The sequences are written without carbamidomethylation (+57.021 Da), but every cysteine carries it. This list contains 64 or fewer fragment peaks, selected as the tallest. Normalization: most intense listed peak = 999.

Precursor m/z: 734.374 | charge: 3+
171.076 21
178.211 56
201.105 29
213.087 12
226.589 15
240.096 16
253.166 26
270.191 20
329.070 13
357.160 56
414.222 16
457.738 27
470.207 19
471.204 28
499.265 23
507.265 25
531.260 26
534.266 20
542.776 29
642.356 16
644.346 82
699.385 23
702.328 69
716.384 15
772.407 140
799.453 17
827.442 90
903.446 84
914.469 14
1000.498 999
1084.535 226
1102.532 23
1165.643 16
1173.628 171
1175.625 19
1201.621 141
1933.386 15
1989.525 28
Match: IRPTSSGQSTSVPMQINNQR - almost certain
Chemical formula: C89H153N31O32S | Intensity explained: 82% | Cleavages seen: 10 of 19 | Protein match: Protein DDI1 homolog 2 isoform X1 (LOC113495725, A0A7E5VQI8) | Location: 389-408 | Order not fixed by the main ion series: I1-R2, P3-S6, T10-V12, N17-R20
Peaks accounted for: 253.17 b2-NH3 | 270.19 b2 | 357.16 internal PMQ | 414.22 b8^2 | 457.74 b9^2 | 531.26 y4 | 542.78 b11-H2O^2 | 642.36 b6 | 644.35 y5 | 699.39 b7 | 772.41 y6 | 827.44 b8 | 903.45 y7 | 914.47 b9 | 1000.50 y8 | 1084.54 b11-H2O | 1173.63 a12 | 1201.62 b12

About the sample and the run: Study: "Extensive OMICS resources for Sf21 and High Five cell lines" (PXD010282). Organisms in this study: Spodoptera frugiperda and Trichoplusia ni. Recorded for this sample: strain: High Five; material: cells; extract: tryptic peptides, high pH reversed-phase prefractionated; method: MaxQuant Andromeda peak list, HCD FTMS. Proteins were proteolysed with trypsin. Processing: isotope clusters collapsed and converted to charge 1; other peaks left as measured.